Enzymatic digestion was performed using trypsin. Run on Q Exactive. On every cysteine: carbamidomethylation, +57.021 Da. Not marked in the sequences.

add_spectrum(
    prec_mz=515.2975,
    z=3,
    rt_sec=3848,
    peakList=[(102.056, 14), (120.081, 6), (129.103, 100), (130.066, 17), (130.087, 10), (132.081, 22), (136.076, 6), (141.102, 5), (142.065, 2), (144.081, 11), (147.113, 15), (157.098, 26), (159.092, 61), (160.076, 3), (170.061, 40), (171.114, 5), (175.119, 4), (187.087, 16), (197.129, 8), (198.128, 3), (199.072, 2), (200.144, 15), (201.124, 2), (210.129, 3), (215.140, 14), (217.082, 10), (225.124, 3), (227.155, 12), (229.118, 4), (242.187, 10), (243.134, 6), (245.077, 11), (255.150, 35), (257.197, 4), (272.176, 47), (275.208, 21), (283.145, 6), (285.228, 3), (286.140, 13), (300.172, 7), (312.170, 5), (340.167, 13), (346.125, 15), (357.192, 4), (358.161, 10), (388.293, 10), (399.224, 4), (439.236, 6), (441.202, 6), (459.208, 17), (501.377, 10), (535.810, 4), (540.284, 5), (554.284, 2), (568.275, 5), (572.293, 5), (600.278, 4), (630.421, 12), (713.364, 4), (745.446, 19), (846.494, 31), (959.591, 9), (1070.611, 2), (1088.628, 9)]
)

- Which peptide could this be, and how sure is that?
  1. WIGVELTDELLKK, probability 99%

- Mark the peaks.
  102.056 (E immonium), 129.103 (y1-18), 130.087 (y1-17), 147.113 (y1), 159.092 (W immonium), 257.197 (y2-18), 272.176 (a2), 275.208 (y2), 286.140 (internal GVE), 300.172 (b2), 346.125 (internal TDE), 357.192 (b3), 358.161 (internal DEL), 388.293 (y3), 399.224 (internal IGVE), 459.208 (internal ELTD), 501.377 (y4), 535.810 (y9-18^2), 630.421 (y5), 745.446 (y6), 846.494 (y7), 1070.611 (y9-18), 1088.628 (y9)

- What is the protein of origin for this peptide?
  Nucleotide sugar dehydrogenase (wbpA, A0A0B7GPC0, Treponema phagedenis), residues 383 to 395.

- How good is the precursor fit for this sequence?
  That is an error of +3.2 ppm, since the calculated m/z is 515.2959.

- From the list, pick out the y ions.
  y1, y2, y3, y4, y5, y6, y7 and y9.

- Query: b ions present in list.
  b2 and b3.